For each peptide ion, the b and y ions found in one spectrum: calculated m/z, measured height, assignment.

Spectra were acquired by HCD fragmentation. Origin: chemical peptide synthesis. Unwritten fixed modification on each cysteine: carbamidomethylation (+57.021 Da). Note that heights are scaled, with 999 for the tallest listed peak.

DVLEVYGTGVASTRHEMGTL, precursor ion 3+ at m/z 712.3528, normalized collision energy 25
132.10	50	y1
215.10	549	b2
328.19	230	b3
457.23	310	b4
556.30	120	b5
629.81	50	y12^2
680.34	80	y13^2
708.85	460	y14^2
790.38	999	y15^2
839.91	839	y16^2
904.44	739	y17^2
960.98	609	y18^2
1031.49	30	y9
1102.53	60	y10

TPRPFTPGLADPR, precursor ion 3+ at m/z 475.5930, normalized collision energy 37
175.12	150	y1
272.17	999	y2
355.21	50	b3
458.24	20	y4
599.33	120	b5
628.34	110	y6
700.38	80	b6
725.39	50	y7
854.45	60	b8

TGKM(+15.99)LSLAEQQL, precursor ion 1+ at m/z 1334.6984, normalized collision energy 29
287.17	200	b3
434.21	160	b4
517.26	100	y4
547.29	579	b5
588.30	80	y5
634.32	450	b6
701.38	220	y6
747.41	899	b7
788.41	180	y7
818.44	839	b8
901.50	140	y8
947.49	999	b9
1048.53	90	y9
1075.55	929	b10
1176.63	120	y10
1203.60	999	b11

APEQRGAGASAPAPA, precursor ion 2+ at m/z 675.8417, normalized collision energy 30
169.10	50	b2
187.11	999	y2
258.14	20	y3
355.20	150	y4
426.23	20	y5
463.23	60	b10^2
498.75	80	b11^2
547.27	90	b12^2
582.30	10	b5
582.79	70	b13^2
640.32	10	y14^2
710.36	20	b7
767.38	20	b8
838.42	40	b9
925.45	70	b10
996.49	360	b11
1093.54	10	b12
1164.58	440	b13

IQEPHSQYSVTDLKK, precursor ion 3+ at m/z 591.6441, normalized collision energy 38
147.11	999	y1
242.15	490	b2
275.21	579	y2
302.69	30	y5^2
371.19	120	b3
388.29	549	y3
492.23	80	b8^2
503.32	140	y4
604.37	350	y5
653.34	360	y11^2
692.34	40	b6
701.87	380	y12^2
703.43	140	y6
790.47	320	y7
820.39	50	b7
953.53	280	y8
1081.59	100	y9
1168.62	420	y10
1305.68	60	y11
1385.63	40	b12
1402.73	80	y12

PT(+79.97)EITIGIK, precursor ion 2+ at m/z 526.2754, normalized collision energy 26
147.11	500	y1
260.20	90	y2
279.07	350	b2
317.22	480	y3
408.12	140	b3
430.30	200	y4
521.20	180	b4
531.35	659	y5
622.25	80	b5
644.43	529	y6
735.33	40	b6
773.48	999	y7
792.35	110	b7
905.44	30	b8
954.49	370	y8

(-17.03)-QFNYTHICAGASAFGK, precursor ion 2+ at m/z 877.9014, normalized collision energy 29
147.11	260	y1
204.13	889	y2
259.11	70	b2
351.20	749	y3
373.15	619	b3
422.24	260	y4
509.27	280	y5
524.22	30	b8^2
536.21	180	b4
559.77	480	y11^2
580.31	80	y6
588.25	140	b10^2
610.30	300	y12^2
623.77	70	b11^2
637.26	150	b5
637.33	220	y7
667.29	50	b12^2
691.83	150	y13^2
708.37	260	y8
748.85	120	y14^2
774.32	779	b6
868.40	999	y9
887.40	559	b7
981.48	589	y10
1047.44	270	b8
1118.54	579	y11
1175.49	240	b10
1219.59	260	y12
1246.53	270	b11
1333.56	160	b12
1382.65	20	y13
1404.60	200	b13
1551.67	180	b14
1608.69	70	b15

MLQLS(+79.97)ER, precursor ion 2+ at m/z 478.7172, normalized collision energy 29
175.12	180	y1
245.13	400	b2
304.16	120	y2
356.65	90	y5^2
373.19	240	b3
413.20	80	y6^2
471.16	130	y3
486.27	999	b4
584.24	80	y4
712.30	70	y5
825.39	210	y6

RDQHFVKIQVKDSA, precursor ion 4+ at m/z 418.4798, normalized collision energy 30
177.09	130	y2
269.13	320	b4^2
272.14	999	b2
292.11	20	y3
342.19	30	b8^3
342.66	360	b5^2
392.20	230	b6^2
400.19	529	b3
420.21	210	y4
424.58	70	y11^3
444.76	140	y8^2
456.25	150	b7^2
460.60	40	b11^3
467.26	50	y12^3
494.30	130	y9^2
498.94	200	b12^3
512.79	80	b8^2
519.28	200	y5
527.95	80	b13^3
537.25	430	b4
567.83	230	y10^2
576.82	70	b9^2
626.35	90	b10^2
647.34	100	y6
684.32	70	b5
760.42	110	y7
783.39	140	b6
888.51	50	y8

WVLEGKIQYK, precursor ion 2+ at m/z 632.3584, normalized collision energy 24
147.11	70	y1
286.15	569	b2
310.18	110	y2
399.24	120	b3
433.24	10	y7^2
438.23	50	y3
489.78	509	y8^2
528.28	80	b4
539.32	150	y9^2
551.32	80	y4
559.31	10	b9^2
679.41	40	y5
713.40	30	b6
736.44	270	y6
826.48	40	b7
865.48	290	y7
954.54	60	b8
978.56	999	y8
1077.63	60	y9
1117.60	60	b9

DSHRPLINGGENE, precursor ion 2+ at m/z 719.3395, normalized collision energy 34
148.06	649	y1
203.07	190	b2
262.10	689	y2
340.13	220	b3
353.69	170	b6^2
410.23	100	b7^2
448.17	60	y4
467.25	280	b8^2
495.76	290	b9^2
496.23	999	b4
524.27	450	b10^2
588.79	440	b11^2
618.31	110	y11^2
619.23	120	y6
645.81	310	b12^2
661.83	110	y12^2
706.36	509	b6
819.45	709	b7
933.49	460	b8
942.45	190	y9
990.51	130	b9
1047.53	340	b10
1098.55	140	y10
1176.58	360	b11

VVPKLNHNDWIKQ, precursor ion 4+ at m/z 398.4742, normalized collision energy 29
147.08	659	y1
199.14	310	b2
275.17	559	y2
388.26	180	y3
464.92	999	y11^3
470.74	30	y7^2
497.94	40	y12^3
527.76	60	y8^2
574.33	420	y4
584.30	220	y9^2
648.35	250	y10^2
689.36	110	y5
696.87	90	y11^2
803.40	90	y6

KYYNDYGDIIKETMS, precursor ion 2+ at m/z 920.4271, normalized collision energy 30
237.09	283	y2
292.17	321	b2
338.14	113	y3
455.23	264	b3
467.18	75	y4
510.21	57	b8^2
566.75	19	b9^2
569.27	94	b4
595.28	905	y5
684.30	490	b5
708.36	245	y6
751.86	792	b12^2
802.39	811	b13^2
821.44	207	y7
847.36	264	b6
867.91	434	b14^2
904.38	75	b7
993.49	151	y9
1019.41	811	b8
1132.49	811	b9
1156.56	170	y10
1245.58	999	b10
1271.58	57	y11
1373.67	94	b11
1385.63	57	y12
1548.69	38	y13